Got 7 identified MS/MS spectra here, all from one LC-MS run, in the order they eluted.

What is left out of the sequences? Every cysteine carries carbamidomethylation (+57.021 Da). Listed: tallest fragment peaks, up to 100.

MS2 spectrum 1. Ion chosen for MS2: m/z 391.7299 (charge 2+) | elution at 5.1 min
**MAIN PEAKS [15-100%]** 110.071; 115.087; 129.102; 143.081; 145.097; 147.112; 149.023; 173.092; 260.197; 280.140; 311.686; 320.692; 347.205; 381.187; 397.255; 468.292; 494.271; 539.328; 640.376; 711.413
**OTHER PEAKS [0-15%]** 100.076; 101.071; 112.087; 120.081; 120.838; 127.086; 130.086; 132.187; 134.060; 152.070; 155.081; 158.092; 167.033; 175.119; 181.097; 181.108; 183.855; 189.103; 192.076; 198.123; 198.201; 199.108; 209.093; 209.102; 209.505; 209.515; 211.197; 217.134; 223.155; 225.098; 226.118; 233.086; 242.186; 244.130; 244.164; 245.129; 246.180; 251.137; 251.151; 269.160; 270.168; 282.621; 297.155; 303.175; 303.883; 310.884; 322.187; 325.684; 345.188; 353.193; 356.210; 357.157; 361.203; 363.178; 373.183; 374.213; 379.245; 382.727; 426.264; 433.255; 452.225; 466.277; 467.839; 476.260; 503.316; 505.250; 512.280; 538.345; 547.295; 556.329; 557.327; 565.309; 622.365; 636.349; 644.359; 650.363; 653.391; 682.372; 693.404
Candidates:
* AATAAHLK (confidence 99%)
Precursor error: +0.8 ppm; Explained intensity: 71%
Identified fragments: {"H immonium": 110.071, "a2+": 115.087, "y1-H2O+": 129.102, "y1-NH3+": 130.086, "b2+": 143.081, "internal AT-CO": 145.097, "y1+": 147.112, "internal AT-H2O": 155.081, "internal AT": 173.092, "internal AH-CO": 181.108, "internal AH": 209.102, "internal HL-CO": 223.155, "b3-H2O+": 226.118, "y2-H2O+": 242.186, "b3+": 244.130, "internal HL": 251.151, "y2+": 260.197, "y5++": 270.168, "internal AAH": 280.140, "b4-H2O+": 297.155, "y6-H2O++": 311.686, "y6++": 320.692, "internal AHL": 322.187, "y7-H2O++": 347.205, "y7++": 356.210, "y3-H2O+": 379.245, "internal TAAH": 381.187, "p-H2O++": 382.727, "y3+": 397.255, "y4+": 468.292, "b6-H2O+": 505.250, "y5+": 539.328, "y6-H2O+": 622.365, "b7+": 636.349, "y6+": 640.376, "y7-H2O+": 693.404, "y7+": 711.413}

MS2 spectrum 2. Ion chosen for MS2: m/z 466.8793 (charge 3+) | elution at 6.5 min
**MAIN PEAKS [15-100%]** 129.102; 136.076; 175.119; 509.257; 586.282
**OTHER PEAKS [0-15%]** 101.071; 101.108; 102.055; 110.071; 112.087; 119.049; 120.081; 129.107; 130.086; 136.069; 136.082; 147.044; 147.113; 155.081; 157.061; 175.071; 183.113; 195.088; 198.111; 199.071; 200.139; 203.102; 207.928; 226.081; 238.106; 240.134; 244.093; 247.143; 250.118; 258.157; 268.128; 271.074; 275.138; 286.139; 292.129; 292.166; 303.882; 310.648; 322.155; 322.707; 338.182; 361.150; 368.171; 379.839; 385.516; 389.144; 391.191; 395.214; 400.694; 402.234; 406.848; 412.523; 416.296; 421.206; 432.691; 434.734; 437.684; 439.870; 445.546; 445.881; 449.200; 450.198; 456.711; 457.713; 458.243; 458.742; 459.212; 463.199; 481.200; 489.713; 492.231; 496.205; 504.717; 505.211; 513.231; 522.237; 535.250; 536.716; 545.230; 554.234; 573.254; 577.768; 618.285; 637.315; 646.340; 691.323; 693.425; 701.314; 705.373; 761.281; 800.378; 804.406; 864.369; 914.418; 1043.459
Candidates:
* YKENYQNHM[+15.9949]R (confidence 99%)
Precursor error: +1.0 ppm; Explained intensity: 49%
Identified fragments: {"Q immonium": 101.071, "K immonium": 101.108, "E immonium": 102.055, "H immonium": 110.071, "R-NH3 immonium": 112.087, "Y immonium": 136.076, "y1+": 175.119, "y2-CH4SO+": 258.157, "b4++": 268.128, "b2-NH3+": 275.138, "b2+": 292.166, "y2+": 322.155, "y3-CH4SO+": 395.214, "y6-CH4SO++": 400.694, "y9+++": 412.523, "b3+": 421.206, "y6++": 432.691, "p-CH4SO+++": 445.546, "p-CH4SO+++ isotope": 445.881, "y7-CH4SO++": 457.713, "y3+": 459.212, "y7-NH3++": 481.200, "y7++": 489.713, "y4-CH4SO+": 509.257, "y8-CH4SO++": 522.237, "b4+": 535.250, "y8-H2O++": 545.230, "y8++": 554.234, "y4+": 573.254, "y9-CH4SO++": 586.282, "y9++": 618.285, "y5-CH4SO+": 637.315, "y5+": 701.314, "y6-CH4SO+": 800.378, "y6+": 864.369, "y7-CH4SO+": 914.418, "y8-CH4SO+": 1043.459}

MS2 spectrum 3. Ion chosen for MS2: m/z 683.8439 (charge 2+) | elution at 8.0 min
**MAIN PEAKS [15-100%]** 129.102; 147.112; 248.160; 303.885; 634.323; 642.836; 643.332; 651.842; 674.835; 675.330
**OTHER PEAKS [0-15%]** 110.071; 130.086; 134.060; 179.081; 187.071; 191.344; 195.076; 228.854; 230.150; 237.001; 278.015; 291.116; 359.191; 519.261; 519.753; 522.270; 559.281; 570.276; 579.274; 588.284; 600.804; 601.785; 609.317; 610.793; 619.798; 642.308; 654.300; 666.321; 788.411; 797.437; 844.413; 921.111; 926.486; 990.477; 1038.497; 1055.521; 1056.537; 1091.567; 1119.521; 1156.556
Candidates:
* QM[+15.9949]FRPGKEETK (confidence 99%)
Precursor error: +1.6 ppm; Explained intensity: 61%
Identified fragments: {"y1-H2O+": 129.102, "y1-NH3+": 130.086, "y1+": 147.112, "y2-H2O+": 230.150, "y2+": 248.160, "y3-H2O+": 359.191, "b4+": 579.274, "b10-H2O++": 601.785, "b10++": 610.793, "internal PGKEET": 642.308, "p-CH4SO++": 651.842, "p-H2O++": 674.835, "p-NH3++": 675.330, "y7+": 788.411, "b7-CH4SO+": 797.437, "b7-NH3+": 844.413, "b8-CH4SO+": 926.486, "b8+": 990.477, "b9-CH4SO+": 1055.521, "y9+": 1091.567, "b9+": 1119.521}

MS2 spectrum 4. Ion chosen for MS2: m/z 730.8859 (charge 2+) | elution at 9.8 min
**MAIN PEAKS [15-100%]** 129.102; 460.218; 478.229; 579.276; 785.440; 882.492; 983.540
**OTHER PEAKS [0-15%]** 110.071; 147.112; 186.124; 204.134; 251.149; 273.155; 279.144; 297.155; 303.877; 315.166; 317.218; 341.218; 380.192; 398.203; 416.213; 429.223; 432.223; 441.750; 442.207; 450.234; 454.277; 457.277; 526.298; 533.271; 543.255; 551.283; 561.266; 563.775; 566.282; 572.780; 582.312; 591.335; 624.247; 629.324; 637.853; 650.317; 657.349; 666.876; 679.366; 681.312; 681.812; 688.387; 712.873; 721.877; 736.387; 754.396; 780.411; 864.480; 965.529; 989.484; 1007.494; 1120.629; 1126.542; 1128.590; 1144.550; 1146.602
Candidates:
* EGKYTPPPHHIGK (confidence 99%)
Precursor error: +0.0 ppm; Explained intensity: 80%
Identified fragments: {"H immonium": 110.071, "y1-H2O+": 129.102, "y1+": 147.112, "y2-H2O+": 186.124, "y2+": 204.134, "internal HI": 251.149, "b3-H2O+": 297.155, "b3+": 315.166, "y3+": 317.218, "internal PPPH": 429.223, "y8++": 441.750, "a4+": 450.234, "y4+": 454.277, "b4-H2O+": 460.218, "b4+": 478.229, "a5+": 551.283, "b5-H2O+": 561.266, "b10-H2O++": 563.775, "internal PPPHH": 566.282, "b10++": 572.780, "b5+": 579.276, "internal PPHHI": 582.312, "y5+": 591.335, "b11++": 629.324, "y11++": 637.853, "internal PPPHHI": 679.366, "y6+": 688.387, "p-H2O++": 721.877, "y7+": 785.440, "y8+": 882.492, "y9-H2O+": 965.529, "y9+": 983.540, "b9-H2O+": 989.484, "b9+": 1007.494, "b10-H2O+": 1126.542, "y10-H2O+": 1128.590, "b10+": 1144.550, "y10+": 1146.602}

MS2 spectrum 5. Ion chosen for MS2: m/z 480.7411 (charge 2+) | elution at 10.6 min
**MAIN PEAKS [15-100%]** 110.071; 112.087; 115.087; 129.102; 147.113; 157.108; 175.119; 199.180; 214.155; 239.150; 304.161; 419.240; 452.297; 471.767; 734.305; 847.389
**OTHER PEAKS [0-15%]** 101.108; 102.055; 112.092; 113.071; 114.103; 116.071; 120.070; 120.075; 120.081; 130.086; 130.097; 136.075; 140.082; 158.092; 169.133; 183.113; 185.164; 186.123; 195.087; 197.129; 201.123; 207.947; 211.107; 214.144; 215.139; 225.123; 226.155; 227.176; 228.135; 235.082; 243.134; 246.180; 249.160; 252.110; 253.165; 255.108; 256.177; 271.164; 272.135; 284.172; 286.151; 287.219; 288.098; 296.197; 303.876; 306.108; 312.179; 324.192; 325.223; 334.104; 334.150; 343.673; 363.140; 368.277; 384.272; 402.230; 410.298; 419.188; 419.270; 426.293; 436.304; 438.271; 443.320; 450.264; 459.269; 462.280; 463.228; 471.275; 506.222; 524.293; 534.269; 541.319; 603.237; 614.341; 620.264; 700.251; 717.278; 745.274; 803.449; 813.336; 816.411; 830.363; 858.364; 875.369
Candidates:
* LLNNSDER (confidence 99%)
Precursor error: +0.4 ppm; Explained intensity: 33%
Identified fragments: {"E immonium": 102.055, "R-NH3 immonium": 112.087, "y1-H2O+": 157.108, "y1-NH3+": 158.092, "y1+": 175.119, "a2+": 199.180, "b2+": 227.176, "y2-H2O+": 286.151, "y2+": 304.161, "b3-NH3+": 324.192, "y3+": 419.188, "y4+": 506.222, "y5-NH3+": 603.237, "y5+": 620.264, "y6-NH3+": 717.278, "y6+": 734.305, "y7-NH3+": 830.363, "y7+": 847.389}

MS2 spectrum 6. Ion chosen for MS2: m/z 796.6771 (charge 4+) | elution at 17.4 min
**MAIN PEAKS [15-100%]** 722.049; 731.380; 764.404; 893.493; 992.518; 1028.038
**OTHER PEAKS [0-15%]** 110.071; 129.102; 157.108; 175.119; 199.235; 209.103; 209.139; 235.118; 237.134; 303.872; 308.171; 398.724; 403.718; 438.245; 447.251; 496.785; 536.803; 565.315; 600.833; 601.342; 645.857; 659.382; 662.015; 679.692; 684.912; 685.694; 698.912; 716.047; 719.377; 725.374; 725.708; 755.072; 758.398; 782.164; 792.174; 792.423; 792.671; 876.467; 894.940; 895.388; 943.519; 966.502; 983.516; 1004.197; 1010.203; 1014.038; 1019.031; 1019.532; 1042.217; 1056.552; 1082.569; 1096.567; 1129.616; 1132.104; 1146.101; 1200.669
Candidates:
* RPVRPHTVEKPVPSSSGGDAHVPHGSQVIR (confidence 90%)
Precursor error: -0.5 ppm; Explained intensity: 79%
Identified fragments: {"H immonium": 110.071, "y1-H2O+": 157.108, "y1+": 175.119, "internal AH": 209.103, "internal PH": 235.118, "b2-NH3+": 237.134, "internal AHV": 308.171, "y7++": 398.724, "y8-H2O++": 438.245, "y8++": 447.251, "y9++": 496.785, "b9++": 536.803, "y10++": 565.315, "y11++": 600.833, "y6+": 659.382, "b19+++": 662.015, "b20+++": 685.694, "b12++": 698.912, "b21+++": 731.380, "b22+++": 764.404, "p-H2O++++": 792.174, "p-NH3++++": 792.423, "p-NH3++++ isotope": 792.671, "y8-NH3+": 876.467, "y8+": 893.493, "b19-H2O++": 983.516, "b19++": 992.518, "b20-H2O++": 1019.031, "b20-NH3++": 1019.532, "b20++": 1028.038, "y21++": 1056.552, "b21++": 1096.567, "y10+": 1129.616, "b22++": 1146.101}

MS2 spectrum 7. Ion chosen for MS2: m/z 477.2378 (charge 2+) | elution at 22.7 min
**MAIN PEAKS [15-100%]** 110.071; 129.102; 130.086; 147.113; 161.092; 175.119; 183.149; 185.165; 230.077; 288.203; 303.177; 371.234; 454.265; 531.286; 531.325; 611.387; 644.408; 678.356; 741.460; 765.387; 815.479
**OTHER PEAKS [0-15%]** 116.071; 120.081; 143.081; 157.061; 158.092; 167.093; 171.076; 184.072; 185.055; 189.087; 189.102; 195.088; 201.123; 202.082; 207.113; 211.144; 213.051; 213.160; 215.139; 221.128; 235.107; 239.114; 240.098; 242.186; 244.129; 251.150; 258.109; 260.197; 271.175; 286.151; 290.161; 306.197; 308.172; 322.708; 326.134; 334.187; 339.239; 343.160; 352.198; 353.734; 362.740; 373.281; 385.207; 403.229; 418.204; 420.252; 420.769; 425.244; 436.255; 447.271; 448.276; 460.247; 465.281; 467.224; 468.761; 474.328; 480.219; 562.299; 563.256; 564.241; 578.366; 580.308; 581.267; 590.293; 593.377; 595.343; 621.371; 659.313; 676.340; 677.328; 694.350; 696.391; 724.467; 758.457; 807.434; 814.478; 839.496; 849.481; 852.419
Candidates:
* TSSFLDQR (confidence 99%)
Precursor error: -0.4 ppm; Explained intensity: 19%
Identified fragments: {"F immonium": 120.081, "y1-NH3+": 158.092, "a2+": 161.092, "b2-H2O+": 171.076, "y1+": 175.119, "b2+": 189.087, "b3-H2O+": 258.109, "y2-NH3+": 286.151, "y2+": 303.177, "y3+": 418.204, "y4+": 531.286, "y5+": 678.356, "y6+": 765.387, "y7+": 852.419}
Probable second peptide in the scan: NDIHTLLK, charge 2, m/z 477.27; its peaks: y1+ 147.113, b2+ 230.077, y2+ 260.197, b3+ 343.160, y3+ 373.281, y4+ 474.328, b4+ 480.219, b5+ 581.267, y5+ 611.387, b6+ 694.350, y6+ 724.467, b7+ 807.434, y7+ 839.496

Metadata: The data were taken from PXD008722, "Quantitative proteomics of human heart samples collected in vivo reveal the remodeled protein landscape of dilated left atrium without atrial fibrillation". Origin (species): Homo sapiens. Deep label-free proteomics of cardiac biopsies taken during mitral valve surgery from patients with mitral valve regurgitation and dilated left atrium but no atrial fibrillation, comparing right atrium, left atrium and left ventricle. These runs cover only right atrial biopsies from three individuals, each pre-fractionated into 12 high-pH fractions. Experimental condition: material: right atrium biopsy; clinical group: mitral valve regurgitation; fraction: 1. Protease: trypsin. The peptide ions were fragmented by HCD; the mass spectrometer was Q Exactive.